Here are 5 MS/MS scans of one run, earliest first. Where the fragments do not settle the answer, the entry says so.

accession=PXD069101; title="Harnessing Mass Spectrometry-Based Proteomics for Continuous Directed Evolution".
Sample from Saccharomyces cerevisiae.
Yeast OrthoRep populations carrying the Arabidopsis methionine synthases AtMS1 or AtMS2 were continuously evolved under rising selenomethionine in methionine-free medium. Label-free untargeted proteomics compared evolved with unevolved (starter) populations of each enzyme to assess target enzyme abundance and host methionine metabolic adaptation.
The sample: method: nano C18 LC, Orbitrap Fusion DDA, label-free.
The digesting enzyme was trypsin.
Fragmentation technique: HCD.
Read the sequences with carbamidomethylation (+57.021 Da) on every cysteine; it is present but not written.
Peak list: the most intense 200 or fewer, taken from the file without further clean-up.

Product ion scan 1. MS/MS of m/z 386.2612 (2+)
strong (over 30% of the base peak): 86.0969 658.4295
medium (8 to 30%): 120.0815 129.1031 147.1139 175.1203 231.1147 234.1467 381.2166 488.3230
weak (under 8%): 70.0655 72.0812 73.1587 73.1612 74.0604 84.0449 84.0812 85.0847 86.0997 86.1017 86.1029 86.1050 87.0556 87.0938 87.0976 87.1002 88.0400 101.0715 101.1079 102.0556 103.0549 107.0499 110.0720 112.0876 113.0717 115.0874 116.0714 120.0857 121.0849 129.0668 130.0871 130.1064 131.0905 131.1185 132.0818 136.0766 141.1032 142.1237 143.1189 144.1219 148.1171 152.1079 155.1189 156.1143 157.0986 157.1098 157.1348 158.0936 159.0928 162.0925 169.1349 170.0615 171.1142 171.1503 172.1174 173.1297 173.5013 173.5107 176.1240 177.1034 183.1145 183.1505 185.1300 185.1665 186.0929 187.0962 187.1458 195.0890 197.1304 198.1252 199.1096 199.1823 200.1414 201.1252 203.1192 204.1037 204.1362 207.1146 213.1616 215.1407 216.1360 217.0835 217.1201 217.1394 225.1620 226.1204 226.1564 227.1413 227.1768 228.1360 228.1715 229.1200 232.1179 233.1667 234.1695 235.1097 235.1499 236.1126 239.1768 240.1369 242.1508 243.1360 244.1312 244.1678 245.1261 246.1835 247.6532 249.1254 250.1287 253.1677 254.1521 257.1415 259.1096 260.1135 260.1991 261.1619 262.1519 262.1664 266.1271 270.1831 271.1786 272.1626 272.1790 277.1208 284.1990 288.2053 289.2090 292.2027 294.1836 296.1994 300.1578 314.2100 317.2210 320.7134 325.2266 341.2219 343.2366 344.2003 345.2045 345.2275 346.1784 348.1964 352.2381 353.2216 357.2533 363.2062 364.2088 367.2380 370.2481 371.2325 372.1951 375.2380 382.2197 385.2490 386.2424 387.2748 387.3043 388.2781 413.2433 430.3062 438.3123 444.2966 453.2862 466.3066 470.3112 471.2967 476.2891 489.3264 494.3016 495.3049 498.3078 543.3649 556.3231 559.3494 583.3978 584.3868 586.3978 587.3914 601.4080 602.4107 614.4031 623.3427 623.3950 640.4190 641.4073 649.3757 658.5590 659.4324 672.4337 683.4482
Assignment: LGLTVIR
Certainty: 80%
Runners-up: GLLSIIR - 5%
More than one peptide fits the precursor and some of the fragments.
Neutral mass: 770.508 Da
Peaks accounted for for the leading candidate: 175.1203 -> y1; 288.2053 -> y2; 488.3230 -> y4; 601.4080 -> y5; 658.4295 -> y6; 171.1142 -> b2; 284.1990 -> b3; 157.1098 -> y1-H2O; 158.0936 -> y1-NH3; 271.1786 -> y2-NH3; 370.2481 -> y3-NH3; 470.3112 -> y4-H2O; 471.2967 -> y4-NH3; 583.3978 -> y5-H2O; 584.3868 -> y5-NH3; 292.2027 -> y5-H2O^2; 640.4190 -> y6-H2O; 641.4073 -> y6-NH3; 320.7134 -> y6-H2O^2; 367.2380 -> b4-H2O; 466.3066 -> b5-H2O; 143.1189 -> a2; 173.1297 -> int. TV-CO; 183.1145 -> int. TV-H2O; 185.1665 -> int. VI-CO; 187.1458 -> int. LT-CO; 197.1304 -> int. LT-H2O; 201.1252 -> int. TV; 213.1616 -> int. VI; 215.1407 -> int. LT; 254.1521 -> int. GLT-H2O; 272.1626 -> int. GLT; 296.1994 -> int. LTV-H2O; 314.2100 -> int. LTV; 371.2325 -> int. GLTV; 72.0812 -> V immonium; 74.0604 -> T immonium; 86.0969 -> L/I immonium; 112.0876 -> R-NH3 immonium; 144.1219 -> a2 13C; 172.1174 -> b2 13C; 176.1240 -> y1 13C; 272.1790 -> y2-NH3 13C; 289.2090 -> y2 13C; 489.3264 -> y4 13C; 602.4107 -> y5 13C; 659.4324 -> y6 13C

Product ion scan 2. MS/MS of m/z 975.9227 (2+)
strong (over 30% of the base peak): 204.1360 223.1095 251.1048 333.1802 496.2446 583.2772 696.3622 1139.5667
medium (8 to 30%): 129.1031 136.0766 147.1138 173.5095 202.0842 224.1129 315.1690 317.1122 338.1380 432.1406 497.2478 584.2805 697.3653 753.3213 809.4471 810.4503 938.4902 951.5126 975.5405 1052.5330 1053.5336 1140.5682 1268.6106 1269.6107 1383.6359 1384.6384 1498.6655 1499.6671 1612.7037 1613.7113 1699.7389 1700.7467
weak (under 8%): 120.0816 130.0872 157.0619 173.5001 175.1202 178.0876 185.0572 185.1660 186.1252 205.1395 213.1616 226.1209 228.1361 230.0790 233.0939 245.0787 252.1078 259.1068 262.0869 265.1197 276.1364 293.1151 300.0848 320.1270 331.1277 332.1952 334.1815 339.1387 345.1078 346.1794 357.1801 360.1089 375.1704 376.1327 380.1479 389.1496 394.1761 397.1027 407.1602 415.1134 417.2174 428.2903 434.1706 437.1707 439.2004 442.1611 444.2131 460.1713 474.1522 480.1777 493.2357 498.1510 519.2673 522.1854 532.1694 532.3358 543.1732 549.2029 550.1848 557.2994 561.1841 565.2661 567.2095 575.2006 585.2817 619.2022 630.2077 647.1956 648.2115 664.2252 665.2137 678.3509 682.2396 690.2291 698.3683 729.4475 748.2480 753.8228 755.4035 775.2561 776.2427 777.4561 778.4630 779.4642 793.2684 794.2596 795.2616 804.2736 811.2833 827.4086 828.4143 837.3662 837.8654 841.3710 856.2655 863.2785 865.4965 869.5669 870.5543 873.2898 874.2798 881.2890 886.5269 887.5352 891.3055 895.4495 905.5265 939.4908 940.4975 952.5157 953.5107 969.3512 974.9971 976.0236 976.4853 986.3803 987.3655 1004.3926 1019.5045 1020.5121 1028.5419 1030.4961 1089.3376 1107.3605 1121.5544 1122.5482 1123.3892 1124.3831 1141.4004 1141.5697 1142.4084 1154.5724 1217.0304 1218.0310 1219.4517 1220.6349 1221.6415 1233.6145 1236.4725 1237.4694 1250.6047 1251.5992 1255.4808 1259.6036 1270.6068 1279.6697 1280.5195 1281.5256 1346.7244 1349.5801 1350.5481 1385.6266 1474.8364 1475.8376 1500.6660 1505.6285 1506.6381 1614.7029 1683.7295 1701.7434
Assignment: no confident match
Neutral mass: 1949.831 Da

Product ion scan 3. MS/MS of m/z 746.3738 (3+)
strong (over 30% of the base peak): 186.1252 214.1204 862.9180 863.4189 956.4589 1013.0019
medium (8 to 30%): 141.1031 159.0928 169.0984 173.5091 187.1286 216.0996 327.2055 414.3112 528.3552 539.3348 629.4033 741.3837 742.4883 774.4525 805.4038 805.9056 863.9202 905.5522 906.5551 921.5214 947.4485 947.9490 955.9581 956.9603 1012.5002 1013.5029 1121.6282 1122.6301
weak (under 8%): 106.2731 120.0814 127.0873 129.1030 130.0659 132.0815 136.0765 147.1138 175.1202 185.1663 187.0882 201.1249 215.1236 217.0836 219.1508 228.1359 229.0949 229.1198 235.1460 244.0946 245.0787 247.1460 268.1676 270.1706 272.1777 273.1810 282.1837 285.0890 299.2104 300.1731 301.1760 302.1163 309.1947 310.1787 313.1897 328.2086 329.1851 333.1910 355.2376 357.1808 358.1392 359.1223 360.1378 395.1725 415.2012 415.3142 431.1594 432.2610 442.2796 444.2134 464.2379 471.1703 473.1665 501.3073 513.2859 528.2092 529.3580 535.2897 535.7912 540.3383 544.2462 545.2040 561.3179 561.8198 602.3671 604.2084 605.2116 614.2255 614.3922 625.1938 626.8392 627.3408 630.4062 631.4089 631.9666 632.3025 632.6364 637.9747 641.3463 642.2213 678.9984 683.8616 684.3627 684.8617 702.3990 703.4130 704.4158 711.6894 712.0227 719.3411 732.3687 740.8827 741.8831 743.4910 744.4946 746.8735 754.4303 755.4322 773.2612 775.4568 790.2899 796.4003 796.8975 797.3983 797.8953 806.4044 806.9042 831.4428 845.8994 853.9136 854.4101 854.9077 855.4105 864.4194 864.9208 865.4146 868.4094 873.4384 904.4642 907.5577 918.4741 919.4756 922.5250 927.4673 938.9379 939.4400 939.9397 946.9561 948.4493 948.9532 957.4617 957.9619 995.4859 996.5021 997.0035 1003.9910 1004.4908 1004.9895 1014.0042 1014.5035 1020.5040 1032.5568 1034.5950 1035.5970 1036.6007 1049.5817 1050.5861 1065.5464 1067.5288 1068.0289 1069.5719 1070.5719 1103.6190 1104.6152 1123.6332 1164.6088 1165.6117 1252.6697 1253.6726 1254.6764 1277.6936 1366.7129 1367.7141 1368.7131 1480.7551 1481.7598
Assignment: not identified
Neutral mass: 2236.100 Da

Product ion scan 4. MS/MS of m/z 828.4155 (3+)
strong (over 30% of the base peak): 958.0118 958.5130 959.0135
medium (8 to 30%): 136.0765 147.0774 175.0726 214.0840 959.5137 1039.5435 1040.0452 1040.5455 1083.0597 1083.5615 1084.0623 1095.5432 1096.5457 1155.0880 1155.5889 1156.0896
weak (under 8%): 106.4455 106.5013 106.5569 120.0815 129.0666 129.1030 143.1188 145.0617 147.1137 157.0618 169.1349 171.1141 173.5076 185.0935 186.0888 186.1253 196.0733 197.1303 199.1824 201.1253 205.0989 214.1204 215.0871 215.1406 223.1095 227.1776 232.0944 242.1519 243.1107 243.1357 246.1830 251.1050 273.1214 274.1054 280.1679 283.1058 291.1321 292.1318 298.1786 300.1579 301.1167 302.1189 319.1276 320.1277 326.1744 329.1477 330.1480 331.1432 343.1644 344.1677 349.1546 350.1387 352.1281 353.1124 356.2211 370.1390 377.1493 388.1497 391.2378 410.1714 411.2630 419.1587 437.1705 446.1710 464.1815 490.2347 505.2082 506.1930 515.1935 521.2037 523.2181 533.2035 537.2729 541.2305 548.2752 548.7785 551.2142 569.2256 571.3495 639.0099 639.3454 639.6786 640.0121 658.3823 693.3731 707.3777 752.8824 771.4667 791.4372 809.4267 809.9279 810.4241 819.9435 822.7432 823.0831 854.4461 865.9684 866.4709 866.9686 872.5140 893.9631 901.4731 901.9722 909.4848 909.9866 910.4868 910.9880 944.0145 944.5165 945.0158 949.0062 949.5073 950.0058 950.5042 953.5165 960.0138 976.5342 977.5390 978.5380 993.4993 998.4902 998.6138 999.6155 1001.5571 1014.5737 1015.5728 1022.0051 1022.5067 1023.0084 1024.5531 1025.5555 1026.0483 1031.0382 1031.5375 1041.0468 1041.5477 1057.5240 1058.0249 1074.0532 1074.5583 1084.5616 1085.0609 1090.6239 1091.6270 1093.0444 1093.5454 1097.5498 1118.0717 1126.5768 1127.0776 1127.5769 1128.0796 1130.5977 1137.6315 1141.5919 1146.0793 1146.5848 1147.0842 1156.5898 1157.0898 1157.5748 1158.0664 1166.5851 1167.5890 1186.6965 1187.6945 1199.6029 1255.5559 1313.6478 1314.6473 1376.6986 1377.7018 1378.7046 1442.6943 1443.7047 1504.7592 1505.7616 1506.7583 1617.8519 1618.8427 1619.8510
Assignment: no confident match
Neutral mass: 2482.225 Da

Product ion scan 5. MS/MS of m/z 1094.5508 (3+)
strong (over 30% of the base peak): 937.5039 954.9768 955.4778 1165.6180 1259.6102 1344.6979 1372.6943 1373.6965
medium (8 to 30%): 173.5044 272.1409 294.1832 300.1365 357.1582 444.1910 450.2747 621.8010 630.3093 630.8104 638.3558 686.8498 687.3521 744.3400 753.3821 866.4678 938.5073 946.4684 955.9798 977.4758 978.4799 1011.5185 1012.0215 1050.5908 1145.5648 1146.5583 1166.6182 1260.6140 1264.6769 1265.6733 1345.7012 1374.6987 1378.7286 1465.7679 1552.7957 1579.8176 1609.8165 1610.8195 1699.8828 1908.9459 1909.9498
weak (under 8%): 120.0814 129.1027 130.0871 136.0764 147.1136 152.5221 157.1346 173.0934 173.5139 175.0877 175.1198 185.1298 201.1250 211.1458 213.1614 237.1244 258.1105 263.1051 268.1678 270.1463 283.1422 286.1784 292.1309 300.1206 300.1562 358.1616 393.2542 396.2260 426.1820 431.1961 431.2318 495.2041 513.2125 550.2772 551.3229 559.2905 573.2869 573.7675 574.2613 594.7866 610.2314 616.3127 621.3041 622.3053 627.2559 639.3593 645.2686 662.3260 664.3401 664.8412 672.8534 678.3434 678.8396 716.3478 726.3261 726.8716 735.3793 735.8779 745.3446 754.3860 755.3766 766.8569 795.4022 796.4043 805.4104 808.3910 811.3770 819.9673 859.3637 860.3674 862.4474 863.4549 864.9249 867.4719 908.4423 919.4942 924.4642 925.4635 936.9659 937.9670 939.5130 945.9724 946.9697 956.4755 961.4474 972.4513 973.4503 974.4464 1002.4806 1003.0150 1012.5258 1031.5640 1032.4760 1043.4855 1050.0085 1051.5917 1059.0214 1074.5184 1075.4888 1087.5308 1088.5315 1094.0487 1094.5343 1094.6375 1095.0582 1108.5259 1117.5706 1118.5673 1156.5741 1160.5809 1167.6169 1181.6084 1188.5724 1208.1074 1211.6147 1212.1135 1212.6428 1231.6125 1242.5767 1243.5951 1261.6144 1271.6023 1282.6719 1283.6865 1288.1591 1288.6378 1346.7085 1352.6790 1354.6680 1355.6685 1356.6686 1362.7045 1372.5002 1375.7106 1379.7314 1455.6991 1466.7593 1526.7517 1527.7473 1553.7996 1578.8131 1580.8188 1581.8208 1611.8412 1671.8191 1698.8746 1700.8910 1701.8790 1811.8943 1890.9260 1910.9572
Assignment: unidentified
Neutral mass: 3280.631 Da